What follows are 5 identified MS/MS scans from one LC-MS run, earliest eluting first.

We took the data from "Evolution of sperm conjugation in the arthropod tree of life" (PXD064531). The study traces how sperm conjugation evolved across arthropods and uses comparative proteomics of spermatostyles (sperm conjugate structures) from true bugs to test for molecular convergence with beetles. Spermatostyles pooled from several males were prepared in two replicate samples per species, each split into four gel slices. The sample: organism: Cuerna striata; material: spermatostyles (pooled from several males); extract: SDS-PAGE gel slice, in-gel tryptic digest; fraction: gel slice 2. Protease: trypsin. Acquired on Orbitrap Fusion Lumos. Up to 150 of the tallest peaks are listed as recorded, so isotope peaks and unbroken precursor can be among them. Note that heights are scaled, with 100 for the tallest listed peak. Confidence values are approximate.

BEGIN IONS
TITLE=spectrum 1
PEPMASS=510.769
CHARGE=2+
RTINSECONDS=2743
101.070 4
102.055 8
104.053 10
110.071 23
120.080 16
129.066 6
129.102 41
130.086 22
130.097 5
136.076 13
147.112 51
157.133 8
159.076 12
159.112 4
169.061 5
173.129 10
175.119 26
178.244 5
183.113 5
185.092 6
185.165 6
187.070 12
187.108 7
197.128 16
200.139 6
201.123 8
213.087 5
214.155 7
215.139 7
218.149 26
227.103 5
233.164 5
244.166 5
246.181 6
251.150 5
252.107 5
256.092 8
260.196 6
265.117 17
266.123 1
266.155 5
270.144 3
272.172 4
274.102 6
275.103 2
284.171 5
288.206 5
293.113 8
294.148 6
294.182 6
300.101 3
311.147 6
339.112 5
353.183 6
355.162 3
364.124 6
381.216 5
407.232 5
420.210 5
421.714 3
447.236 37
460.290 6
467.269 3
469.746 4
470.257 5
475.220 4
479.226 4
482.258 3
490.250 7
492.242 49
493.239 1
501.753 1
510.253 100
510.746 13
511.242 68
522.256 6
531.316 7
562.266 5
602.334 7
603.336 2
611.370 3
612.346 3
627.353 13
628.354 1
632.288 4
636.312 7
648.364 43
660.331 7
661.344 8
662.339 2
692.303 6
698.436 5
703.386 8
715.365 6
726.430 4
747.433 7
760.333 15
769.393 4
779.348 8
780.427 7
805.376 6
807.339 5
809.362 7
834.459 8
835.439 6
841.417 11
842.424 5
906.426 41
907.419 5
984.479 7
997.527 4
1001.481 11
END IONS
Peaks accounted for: 175.119: y1; 460.290: y4; 648.364: y6; 747.433: y7; 834.459: y8; 187.070: b2; 274.102: b3; 169.061: b2-H2O; 256.092: b3-H2O; 355.162: b4-H2O; 159.076: a2; 275.103: b3 iso1
Plausible peptides:
1) DASVSTVVSR: 0.90
Formula: C41H73N13O17 | Calculated monoisotopic mass: 1019.5247 Da | Explained intensity: 12% | Bond coverage: 5 of 9 | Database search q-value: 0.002

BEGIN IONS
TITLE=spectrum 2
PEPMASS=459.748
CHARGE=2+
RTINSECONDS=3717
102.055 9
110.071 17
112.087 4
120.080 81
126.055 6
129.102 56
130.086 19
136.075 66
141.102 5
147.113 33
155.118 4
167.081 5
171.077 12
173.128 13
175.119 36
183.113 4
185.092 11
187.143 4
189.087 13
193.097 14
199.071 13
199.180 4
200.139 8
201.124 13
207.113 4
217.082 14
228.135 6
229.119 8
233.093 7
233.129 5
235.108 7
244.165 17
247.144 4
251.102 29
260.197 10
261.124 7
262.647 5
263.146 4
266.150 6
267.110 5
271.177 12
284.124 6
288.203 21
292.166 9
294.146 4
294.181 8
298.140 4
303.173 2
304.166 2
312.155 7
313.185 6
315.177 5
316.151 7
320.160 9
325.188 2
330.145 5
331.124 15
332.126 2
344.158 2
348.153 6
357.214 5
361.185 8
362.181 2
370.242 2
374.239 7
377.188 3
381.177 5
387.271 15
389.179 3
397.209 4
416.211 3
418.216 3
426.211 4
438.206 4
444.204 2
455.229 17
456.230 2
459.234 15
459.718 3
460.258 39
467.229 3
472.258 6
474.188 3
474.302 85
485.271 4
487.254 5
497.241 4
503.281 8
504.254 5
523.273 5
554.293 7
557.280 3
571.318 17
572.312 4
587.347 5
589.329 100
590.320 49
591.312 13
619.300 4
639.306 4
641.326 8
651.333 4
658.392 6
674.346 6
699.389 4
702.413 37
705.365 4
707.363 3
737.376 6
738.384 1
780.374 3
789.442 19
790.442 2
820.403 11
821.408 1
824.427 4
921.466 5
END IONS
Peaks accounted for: 175.119: y1; 288.203: y2; 387.271: y3; 474.302: y4; 589.329: y5; 702.413: y6; 789.442: y7; 217.082: b2; 271.177: y2-NH3; 370.242: y3-NH3; 571.318: y5-H2O; 199.071: b2-H2O; 312.155: b3-H2O; 102.055: a1; 189.087: a2; 298.140: SLD-H2O internal; 316.151: SLD internal; 112.087: imm(R-NH3); 790.442: y7 iso1
Plausible peptides:
1) ESLDSVLR: 0.99
Formula: C38H67N11O15 | Calculated monoisotopic mass: 917.4818 Da | Explained intensity: 31% | Bond coverage: 7 of 7 | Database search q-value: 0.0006
Probably mixed in: YKYPSFSENLK, charge 3, m/z 459.23; its peaks: 147.113: y1; 260.197: y2; 292.166: b2; 374.239: y3; 455.229: b3; 503.281: y4; 921.466: y8

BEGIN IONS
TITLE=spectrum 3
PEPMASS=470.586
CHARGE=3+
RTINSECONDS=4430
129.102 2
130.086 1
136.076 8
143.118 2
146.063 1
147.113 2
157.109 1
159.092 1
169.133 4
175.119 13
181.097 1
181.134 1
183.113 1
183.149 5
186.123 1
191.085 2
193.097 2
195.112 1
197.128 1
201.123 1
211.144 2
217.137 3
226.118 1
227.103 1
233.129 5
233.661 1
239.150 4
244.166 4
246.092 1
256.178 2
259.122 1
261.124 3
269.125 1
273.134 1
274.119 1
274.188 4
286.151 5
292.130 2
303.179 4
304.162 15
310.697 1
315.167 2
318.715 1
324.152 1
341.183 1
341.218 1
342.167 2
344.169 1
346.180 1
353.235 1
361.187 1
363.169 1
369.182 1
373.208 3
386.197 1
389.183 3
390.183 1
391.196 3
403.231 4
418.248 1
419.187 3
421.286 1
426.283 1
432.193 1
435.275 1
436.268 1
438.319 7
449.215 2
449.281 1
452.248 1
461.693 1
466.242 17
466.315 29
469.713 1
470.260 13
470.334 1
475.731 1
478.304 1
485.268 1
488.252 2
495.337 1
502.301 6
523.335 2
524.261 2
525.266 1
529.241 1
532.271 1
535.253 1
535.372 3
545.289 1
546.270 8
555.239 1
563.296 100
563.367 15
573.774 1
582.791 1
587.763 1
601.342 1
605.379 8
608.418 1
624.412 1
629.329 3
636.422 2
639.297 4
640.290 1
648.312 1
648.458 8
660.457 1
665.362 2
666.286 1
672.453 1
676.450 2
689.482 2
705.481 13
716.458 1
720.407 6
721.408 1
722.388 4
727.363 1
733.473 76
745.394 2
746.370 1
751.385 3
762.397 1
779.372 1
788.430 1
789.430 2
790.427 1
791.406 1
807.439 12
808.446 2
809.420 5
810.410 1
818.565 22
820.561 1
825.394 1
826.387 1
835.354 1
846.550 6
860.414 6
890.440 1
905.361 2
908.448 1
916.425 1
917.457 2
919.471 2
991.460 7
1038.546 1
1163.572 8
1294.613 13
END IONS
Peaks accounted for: 175.119: y1; 274.188: y2; 403.231: y3; 502.301: y4; 665.362: y5; 722.388: y6; 809.420: y7; 391.196: b3; 488.252: b4; 601.342: b5; 745.394: b7; 908.448: b8; 157.109: y1-H2O; 386.197: y3-NH3; 485.268: y4-NH3; 791.406: y7-H2O; 226.118: b2-H2O; 227.103: b2-NH3; 890.440: b8-H2O; 136.076: imm(Y)
Plausible peptides:
1) KDFPLSGYVEVR: 0.90
Formula: C65H100N16O19 | Calculated monoisotopic mass: 1408.7351 Da | Explained intensity: 10% | Bond coverage: 9 of 11 | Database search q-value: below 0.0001
Probably mixed in: VRPLPIGIPYQR, charge 3, m/z 470.29; its peaks: 256.178: b2; 303.179: y2; 466.242: y3; 466.315: b4; 563.296: y4; 563.367: b5; 676.450: b6; 733.473: b7

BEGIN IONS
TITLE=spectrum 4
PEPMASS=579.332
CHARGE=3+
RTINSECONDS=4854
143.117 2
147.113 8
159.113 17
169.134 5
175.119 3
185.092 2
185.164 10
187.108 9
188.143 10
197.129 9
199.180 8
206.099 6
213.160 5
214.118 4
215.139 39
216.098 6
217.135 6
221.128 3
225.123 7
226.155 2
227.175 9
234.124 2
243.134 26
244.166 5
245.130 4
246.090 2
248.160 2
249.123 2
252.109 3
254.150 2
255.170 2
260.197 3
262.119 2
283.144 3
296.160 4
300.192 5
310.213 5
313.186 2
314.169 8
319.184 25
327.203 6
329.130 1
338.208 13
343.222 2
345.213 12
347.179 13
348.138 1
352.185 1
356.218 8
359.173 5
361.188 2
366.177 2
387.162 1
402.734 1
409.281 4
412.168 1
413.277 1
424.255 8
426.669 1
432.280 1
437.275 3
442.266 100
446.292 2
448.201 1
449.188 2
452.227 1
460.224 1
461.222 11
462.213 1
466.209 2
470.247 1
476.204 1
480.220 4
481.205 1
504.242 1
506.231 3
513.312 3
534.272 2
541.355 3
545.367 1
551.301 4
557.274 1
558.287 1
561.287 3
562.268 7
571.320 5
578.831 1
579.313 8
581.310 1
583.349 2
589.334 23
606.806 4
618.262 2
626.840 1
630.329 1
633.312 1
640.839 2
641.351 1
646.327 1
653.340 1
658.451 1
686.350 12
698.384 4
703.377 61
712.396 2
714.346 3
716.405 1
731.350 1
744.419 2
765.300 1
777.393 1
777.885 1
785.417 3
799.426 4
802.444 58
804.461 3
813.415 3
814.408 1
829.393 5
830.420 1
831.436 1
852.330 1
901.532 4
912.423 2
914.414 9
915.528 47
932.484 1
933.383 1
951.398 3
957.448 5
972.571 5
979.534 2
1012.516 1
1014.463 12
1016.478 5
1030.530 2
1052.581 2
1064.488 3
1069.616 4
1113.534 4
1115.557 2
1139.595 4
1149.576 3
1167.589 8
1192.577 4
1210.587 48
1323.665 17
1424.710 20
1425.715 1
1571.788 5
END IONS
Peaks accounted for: 147.113: y1; 244.166: y2; 366.177: b3; 481.205: b4; 618.262: b5; 731.350: b6; 830.420: b7; 1030.530: b9; 1167.589: b10; 640.839: b11++; 226.155: y2-H2O; 1012.516: b9-H2O; 1149.576: b10-H2O; 1139.595: a10
Plausible peptides:
1) LDHDHLVISHLIVPK: 0.90
Formula: C80H130N22O21 | Calculated monoisotopic mass: 1734.9781 Da | Explained intensity: 4% | Bond coverage: 10 of 14 | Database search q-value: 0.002
Probably mixed in: ELLVNFPPTK, charge 2, m/z 579.33; its peaks: 243.134: b2; 248.160: y2; 345.213: y3; 356.218: b3; 442.266: y4; 589.334: y5; 703.377: y6; 802.444: y7; 915.528: y8

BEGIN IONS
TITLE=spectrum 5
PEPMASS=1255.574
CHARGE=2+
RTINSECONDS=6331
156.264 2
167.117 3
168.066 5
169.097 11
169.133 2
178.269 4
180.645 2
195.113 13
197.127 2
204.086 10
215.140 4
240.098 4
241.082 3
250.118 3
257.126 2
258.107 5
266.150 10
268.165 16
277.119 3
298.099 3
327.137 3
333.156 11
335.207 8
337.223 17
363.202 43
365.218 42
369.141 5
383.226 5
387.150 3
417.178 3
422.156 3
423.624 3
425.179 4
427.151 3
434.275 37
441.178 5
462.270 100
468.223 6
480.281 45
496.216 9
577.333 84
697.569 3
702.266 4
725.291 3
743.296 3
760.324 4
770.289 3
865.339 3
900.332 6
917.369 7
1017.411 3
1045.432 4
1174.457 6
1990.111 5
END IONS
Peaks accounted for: 215.140: y2; 383.226: y4; 480.281: y5; 577.333: y6; 333.156: b3; 496.216: b4; 917.369: b7; 1045.432: b8; 1174.457: b9; 197.127: y2-H2O; 268.165: y3-H2O; 365.218: y4-H2O; 900.332: b7-NH3; 468.223: a4; 266.150: PPA internal; 363.202: PPPA internal; 369.141: EEQ-H2O internal; 387.150: EEQ internal; 422.156: YEE internal; 425.179: FNY internal; 441.178: NYY internal; 462.270: PPPAV internal
Plausible peptides:
1) AFNYYEEQEGEFETPVPPPAVP: 0.90
Formula: C117H160N24O38 | Calculated monoisotopic mass: 2509.1325 Da | Explained intensity: 70% | Bond coverage: 9 of 21 | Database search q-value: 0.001